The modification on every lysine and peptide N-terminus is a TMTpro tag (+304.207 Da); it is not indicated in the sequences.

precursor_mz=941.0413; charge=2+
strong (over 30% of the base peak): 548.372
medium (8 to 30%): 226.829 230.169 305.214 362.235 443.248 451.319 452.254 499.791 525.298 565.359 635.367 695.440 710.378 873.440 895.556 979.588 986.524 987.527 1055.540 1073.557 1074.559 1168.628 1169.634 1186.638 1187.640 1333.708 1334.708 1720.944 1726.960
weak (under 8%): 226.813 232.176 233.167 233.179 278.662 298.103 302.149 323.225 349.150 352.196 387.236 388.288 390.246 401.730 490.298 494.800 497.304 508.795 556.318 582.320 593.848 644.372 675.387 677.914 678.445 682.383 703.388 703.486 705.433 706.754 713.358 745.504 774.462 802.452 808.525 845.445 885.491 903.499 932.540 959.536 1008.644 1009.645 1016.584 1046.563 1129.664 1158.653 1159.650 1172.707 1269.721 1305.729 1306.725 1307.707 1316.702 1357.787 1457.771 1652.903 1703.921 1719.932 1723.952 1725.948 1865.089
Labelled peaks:
- 451.319: y1 +K
- 548.372: y2 +P
- 695.440: y3 +F
- 808.525: y4 +L
- 895.556: y5 +S
- 1008.644: y6 +L
- 362.235: b1 +G
- 525.298: b2 +Y
- 582.320: b3 +G
- 710.378: b4 +Q
- 873.440: b5 +Y
- 986.524: b6 +L
- 1073.557: b7 +S
- 1186.638: b8 +L
- 1333.708: b9 +F
- 1055.540: b7-H2O
- 1168.628: b8-H2O
- 497.304: a2
- 682.383: a4
- 845.445: a5
- 1158.653: a8
- 349.150: internal YGQ
- 305.214: cleaved tag
- 987.527: b6 13C
- 1009.645: y6 13C
- 1074.559: b7 13C
- 1159.650: a8 13C
- 1187.640: b8 13C
Candidates, best first:
#1 GYGQYLSLFPK (prob. 0.99)
Mods: only the fixed ones | Calculated monoisotopic mass: 1880.0693 Da | Intensity explained: 55% | Bonds covered: 10 of 10 | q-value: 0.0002 | From protein: peptide-methionine (R)-S-oxide reductase (Bd1365, Q6MN95) | Residues: 158-168 | Taxon: Bdellovibrio bacteriovorus | Neutral mass: 1880.068 Da | Order not shown by the fragments: none

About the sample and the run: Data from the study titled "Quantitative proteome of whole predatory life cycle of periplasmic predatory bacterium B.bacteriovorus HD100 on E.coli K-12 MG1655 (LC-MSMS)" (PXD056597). Organism: Bdellovibrio bacteriovorus HD100. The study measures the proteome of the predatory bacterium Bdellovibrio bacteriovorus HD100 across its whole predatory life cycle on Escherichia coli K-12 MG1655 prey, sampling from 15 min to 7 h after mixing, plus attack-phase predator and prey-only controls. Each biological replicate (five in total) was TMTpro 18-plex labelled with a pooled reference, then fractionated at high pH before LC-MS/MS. Sample conditions: strain: HD100 and K-12 MG1655; material: cell pellet; genotype: wild type; medium: Ca/HEPES buffer. The sample was digested using trypsin. Spectra were acquired on Orbitrap Fusion Lumos.